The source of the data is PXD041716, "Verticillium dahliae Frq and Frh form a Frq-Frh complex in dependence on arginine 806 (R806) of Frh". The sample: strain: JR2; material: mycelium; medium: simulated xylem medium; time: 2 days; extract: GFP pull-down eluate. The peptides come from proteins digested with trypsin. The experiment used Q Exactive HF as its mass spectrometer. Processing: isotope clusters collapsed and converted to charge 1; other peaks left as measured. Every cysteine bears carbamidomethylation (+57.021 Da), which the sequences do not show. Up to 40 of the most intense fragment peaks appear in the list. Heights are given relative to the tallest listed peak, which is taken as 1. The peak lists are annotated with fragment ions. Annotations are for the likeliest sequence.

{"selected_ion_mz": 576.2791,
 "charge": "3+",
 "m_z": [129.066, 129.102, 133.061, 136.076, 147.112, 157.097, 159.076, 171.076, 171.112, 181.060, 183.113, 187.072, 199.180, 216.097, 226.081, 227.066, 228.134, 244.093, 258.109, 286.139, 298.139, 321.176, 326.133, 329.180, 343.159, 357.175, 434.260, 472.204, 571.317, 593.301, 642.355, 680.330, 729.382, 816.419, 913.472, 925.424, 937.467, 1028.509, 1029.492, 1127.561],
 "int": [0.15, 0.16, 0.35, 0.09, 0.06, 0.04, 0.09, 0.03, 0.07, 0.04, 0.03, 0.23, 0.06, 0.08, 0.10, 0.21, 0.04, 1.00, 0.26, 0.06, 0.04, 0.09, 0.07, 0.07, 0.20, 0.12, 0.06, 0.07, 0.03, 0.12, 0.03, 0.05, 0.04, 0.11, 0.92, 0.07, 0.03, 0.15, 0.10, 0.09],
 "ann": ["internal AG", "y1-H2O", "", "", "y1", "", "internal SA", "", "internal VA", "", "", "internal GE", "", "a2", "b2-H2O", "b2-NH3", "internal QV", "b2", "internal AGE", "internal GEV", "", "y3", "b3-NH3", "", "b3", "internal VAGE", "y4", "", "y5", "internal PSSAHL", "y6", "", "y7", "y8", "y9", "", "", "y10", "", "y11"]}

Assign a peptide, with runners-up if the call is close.
DQVAGEVDPSSAHLSSK
Match probability: 99%
Alternative assignments: none in contention

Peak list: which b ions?
b2 and b3.

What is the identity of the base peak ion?
m/z 244.093: b2, the first 2 residues (DQ), charge 1+.

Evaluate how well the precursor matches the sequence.
Calculated m/z: 576.2796; error: -0.9 ppm.

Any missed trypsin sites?
No missed sites.